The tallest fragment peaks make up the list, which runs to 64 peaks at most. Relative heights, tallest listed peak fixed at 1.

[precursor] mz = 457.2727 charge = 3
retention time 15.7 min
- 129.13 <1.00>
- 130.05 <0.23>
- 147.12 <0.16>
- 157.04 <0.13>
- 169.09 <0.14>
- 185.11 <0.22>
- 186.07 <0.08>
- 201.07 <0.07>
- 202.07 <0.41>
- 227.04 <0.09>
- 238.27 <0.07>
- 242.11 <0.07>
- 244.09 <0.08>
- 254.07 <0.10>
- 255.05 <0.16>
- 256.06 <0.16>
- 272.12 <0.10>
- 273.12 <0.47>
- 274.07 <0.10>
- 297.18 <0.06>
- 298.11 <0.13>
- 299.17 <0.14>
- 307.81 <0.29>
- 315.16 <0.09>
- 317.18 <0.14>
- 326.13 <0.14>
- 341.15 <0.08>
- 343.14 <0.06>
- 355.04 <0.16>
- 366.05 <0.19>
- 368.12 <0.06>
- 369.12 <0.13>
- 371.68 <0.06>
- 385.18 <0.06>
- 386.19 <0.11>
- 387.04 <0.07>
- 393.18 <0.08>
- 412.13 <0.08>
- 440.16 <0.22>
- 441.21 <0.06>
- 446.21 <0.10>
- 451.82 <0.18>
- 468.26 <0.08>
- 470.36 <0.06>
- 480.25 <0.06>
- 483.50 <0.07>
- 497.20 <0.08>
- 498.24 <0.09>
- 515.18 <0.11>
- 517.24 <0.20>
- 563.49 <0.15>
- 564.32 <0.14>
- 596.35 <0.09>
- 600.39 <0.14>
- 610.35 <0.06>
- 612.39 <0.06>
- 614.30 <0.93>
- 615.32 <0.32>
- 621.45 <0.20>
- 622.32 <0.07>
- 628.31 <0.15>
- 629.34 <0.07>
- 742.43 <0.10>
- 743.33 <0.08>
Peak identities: y1-H2O 129.13, y1 147.12, b4++ 202.07, b2-NH3 227.04, y2-H2O 242.11, b2 244.09, a3 273.12, y6++ 307.81, b6++ 315.16, y3 317.18, y7++ 371.68, b4-NH3 385.18, y4 446.21, b5-H2O 497.20, b5-NH3 498.24, b5 515.18, y5 517.24, b6-H2O 610.35, y6 614.30, y6 isotope 615.32, y12++ 621.45, b6 628.31, b6 isotope 629.34, y7 742.43
Leading candidate: KDGTLLKPAEGIK 0.99
Modifications: none
Formula: C61H108N16O19
Calculated monoisotopic mass: 1368.7977 Da
Precursor mass error: -1.0 ppm
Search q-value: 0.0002
Taxon: Homo sapiens
Residues the ladder does not order: G3-T4, G11-I12

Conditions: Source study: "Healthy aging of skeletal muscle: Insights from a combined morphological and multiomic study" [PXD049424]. The sample analysed here came from Homo sapiens. Sample conditions: material: skeletal muscle biopsy; clinical group: healthy (no neuromuscular disorder); extract: whole tissue protein lysate, tryptic digest. Enzymatic digestion was performed using trypsin. Spectra from Orbitrap Fusion Lumos, fragmentation method HCD. Expect fragment mass errors of up to 0.5 m/z.